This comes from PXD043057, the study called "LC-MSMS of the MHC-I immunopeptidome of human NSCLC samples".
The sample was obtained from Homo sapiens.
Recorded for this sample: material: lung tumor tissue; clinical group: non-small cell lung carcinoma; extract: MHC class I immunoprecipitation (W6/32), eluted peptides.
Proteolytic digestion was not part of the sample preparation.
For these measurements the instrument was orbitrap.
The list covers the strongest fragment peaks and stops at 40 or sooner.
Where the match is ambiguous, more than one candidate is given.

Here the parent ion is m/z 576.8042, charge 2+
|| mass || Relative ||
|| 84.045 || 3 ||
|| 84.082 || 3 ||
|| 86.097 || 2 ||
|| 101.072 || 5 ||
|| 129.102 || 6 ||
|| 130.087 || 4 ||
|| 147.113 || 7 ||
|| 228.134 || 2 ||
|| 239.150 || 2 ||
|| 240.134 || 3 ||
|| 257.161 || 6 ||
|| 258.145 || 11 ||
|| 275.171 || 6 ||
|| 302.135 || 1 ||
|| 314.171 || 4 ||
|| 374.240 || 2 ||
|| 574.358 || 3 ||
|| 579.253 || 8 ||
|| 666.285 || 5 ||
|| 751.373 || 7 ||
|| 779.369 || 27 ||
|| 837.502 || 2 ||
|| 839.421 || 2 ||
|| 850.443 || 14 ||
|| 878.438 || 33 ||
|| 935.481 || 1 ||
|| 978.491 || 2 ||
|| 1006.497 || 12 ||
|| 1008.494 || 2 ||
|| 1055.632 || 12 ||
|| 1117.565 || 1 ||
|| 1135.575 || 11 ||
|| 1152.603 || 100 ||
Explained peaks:
| m/z | ion |
|---|---|
| 147.113 | y_1 +K |
| 275.171 | y_2 +Q |
| 374.240 | y_3 +V |
| 574.358 | y_5 +SL |
| 579.253 | b_5 |
| 666.285 | b_6 +S |
| 779.369 | b_7 +L |
| 878.438 | b_8 +V |
| 1006.497 | b_9 +Q |
| 129.102 | y_1-H2O |
| 130.087 | y_1-NH3 |
| 257.161 | y_2-H2O |
| 258.145 | y_2-NH3 |
| 751.373 | a_7 |
| 850.443 | a_8 |
| 1152.603 | p |
| 84.045 | Imm-Q-NH3 |
| 84.082 | Imm-K-NH3 |
| 86.097 | Imm-L/I |
| 101.072 | Imm-Q |
Best hit: GRYSDSLVQK
Assignment confidence: firm, 99%
Close rivals: none
Modified residues: none | Precursor mass error: +0.3 ppm | Explained intensity: 85% | Backbone bonds with an ion: 5 of 9 | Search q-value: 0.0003 | Protein match: DNA mismatch repair protein Msh6 (MSH6, P52701) | Species: Homo sapiens | Order not shown by the fragments: G1-D5